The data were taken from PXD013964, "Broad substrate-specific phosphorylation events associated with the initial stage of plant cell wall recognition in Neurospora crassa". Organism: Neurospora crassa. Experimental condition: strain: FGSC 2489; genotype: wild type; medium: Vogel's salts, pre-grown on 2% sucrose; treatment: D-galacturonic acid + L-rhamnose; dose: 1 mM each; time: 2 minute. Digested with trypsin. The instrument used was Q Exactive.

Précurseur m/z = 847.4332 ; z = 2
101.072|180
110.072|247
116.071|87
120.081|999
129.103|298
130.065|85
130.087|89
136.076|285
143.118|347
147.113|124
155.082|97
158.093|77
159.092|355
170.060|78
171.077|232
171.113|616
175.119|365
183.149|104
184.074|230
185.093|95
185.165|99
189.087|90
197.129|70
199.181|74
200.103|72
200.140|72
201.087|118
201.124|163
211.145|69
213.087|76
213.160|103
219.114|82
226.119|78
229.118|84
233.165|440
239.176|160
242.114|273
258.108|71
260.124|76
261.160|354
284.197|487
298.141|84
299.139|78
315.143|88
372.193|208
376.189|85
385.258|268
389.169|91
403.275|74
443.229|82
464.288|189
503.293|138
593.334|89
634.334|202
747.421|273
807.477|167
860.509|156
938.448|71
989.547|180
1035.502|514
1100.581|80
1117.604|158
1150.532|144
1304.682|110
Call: AVLFLDPSEEEGFLK, probability 99%
Calculated mass: 1692.8611 Da | Explained intensity: 35% | Bond coverage: 8 of 14 | Protein match: ATP-dependent RNA helicase dbp-4 (dbp-4, Q7RZ35) | Location: 403-417 | Residues the ladder does not order: A1-V2, F4-L5, S8-E10, G12-L14
Ion assignments: 147.113 (y1), 464.288 (y4), 593.334 (y5), 938.448 (y8), 1035.502 (y9), 1150.532 (y10), 171.113 (b2), 284.197 (b3), 129.103 (y1-H2O), 130.087 (y1-NH3), 143.118 (a2), 376.189 (internal-FLD), 120.081 (imm(F))